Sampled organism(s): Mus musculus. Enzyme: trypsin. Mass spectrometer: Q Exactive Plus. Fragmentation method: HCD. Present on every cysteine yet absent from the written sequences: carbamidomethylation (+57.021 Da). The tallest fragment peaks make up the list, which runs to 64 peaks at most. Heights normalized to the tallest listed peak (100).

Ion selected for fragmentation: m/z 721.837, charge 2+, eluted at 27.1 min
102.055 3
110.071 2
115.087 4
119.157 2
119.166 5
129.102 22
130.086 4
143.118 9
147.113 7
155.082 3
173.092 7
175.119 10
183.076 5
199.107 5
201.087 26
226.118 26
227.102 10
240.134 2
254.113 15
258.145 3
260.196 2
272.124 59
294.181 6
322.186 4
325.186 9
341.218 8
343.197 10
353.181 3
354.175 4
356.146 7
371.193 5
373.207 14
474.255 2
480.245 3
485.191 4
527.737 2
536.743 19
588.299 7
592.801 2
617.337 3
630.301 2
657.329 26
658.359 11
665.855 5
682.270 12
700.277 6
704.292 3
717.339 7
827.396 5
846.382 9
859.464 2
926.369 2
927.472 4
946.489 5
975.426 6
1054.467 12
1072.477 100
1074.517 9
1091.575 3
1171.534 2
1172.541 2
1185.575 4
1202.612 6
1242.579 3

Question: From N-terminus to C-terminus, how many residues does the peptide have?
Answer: It contains 14 residues.

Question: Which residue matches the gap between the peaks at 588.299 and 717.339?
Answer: The spacing comes out at 129.040. That corresponds to glutamate (E), residue mass 129.043.

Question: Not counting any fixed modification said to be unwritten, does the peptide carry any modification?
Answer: No.

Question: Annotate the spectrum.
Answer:
| m/z | ion |
|---|---|
| 1072.477 | y10 |
| 272.124 | b3 |
| 201.087 | b2 |
| 129.102 | y1-H2O |
| 536.743 | y10 2+ |
| 254.113 | b3-H2O |
| 373.207 | y3 |
| 1054.467 | y10-H2O |
| 227.102 | internal PE |
| 343.197 | a4 |
| 846.382 | y8 |
| 173.092 | a2 |
| 147.113 | y1 |
| 717.339 | y7 |
| 588.299 | y6 |
| 356.146 | internal PEE |
| 975.426 | y9 |
| 183.076 | b2-H2O |
| 199.107 | internal TP |
| 371.193 | b4 |
| 130.086 | y1-NH3 |
| 353.181 | b4-H2O |
| 102.055 | a1 |
| 1242.579 | y12 |
| 258.145 | y2-H2O |
| 527.737 | y10-H2O 2+ |
| 474.255 | y4 |

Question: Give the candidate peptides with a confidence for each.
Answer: EAAVPEEEGGTPEK (very high)

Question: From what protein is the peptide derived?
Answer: Ryanodine receptor 2 (Ryr2, E9Q401), residues 1854 to 1867.

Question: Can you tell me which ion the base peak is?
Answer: m/z 1072.477 is labelled y10, which refers to the last 10 residues (PEEEGGTPEK), charge 1+.

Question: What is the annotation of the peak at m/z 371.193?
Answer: The signal at m/z 371.193 is annotated b4: the first 4 residues (EAAV), charge 1+.